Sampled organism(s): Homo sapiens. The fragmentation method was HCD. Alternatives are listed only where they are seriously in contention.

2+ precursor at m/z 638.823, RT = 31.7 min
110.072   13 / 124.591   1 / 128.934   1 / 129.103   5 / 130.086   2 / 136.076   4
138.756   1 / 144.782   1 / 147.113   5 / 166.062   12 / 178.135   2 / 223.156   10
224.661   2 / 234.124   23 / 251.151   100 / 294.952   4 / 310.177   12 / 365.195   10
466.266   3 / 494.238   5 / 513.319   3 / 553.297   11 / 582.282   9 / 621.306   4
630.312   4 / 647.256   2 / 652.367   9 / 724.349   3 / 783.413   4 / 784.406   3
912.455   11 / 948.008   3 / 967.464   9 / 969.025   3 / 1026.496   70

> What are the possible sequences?
1. LHNEMVSGVYK	very strong, 99%

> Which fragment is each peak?
- Imm-H, 110.072
- y1-H2O+, 129.103
- y1-NH3+, 130.086
- Imm-Y, 136.076
- y1+, 147.113
- a2+, 223.156
- b2+, 251.151
- y2+, 310.177
- b3+, 365.195
- y4+, 466.266
- b4+, 494.238
- y5+, 553.297
- y10++, 582.282
- parent-NH3++, 630.312
- y6+, 652.367
- b6+, 724.349
- y7+, 783.413
- y8+, 912.455
- b9+, 967.464
- y9+, 1026.496

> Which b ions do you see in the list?
b2, b3, b4, b6 and b9.